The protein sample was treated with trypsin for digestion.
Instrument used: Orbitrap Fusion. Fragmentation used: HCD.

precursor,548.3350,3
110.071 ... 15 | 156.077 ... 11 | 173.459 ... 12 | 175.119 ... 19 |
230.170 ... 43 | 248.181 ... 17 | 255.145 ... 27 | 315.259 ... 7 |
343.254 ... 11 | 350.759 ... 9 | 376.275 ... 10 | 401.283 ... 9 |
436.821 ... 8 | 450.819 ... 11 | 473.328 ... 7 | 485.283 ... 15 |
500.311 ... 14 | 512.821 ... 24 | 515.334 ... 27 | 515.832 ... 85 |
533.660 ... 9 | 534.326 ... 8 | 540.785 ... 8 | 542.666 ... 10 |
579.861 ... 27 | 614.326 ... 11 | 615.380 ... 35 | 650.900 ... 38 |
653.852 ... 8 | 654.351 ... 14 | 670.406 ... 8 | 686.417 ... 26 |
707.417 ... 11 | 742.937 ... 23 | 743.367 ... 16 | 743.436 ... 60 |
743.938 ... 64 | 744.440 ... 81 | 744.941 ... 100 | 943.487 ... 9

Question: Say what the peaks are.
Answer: 175.119 is y1 +R, 485.283 is y5, 614.326 is y6 +E, 743.367 is y7 +E, 943.487 is y9 +TV, 343.254 is b1 +[+229.1629]-L, 350.759 is b2++ +K[+229.1629], 401.283 is b3++ +T, 450.819 is b4++ +V, 515.334 is b5++ +E, 579.861 is b6++ +E, 615.380 is b7++ +A, 650.900 is b8++ +A, 686.417 is b9++ +A, 255.145 is y2-NH3, 315.259 is a1, 230.170 is whole tag

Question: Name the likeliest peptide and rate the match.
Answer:
#1 [+229.1629]-LK[+229.1629]TVEEAAAPR, probability 0.99

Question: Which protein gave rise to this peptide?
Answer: Calcium/calmodulin-dependent protein kinase type IV (CAMK4, Q16566), residues 441 to 451.

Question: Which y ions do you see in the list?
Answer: y1, y5, y6, y7 and y9.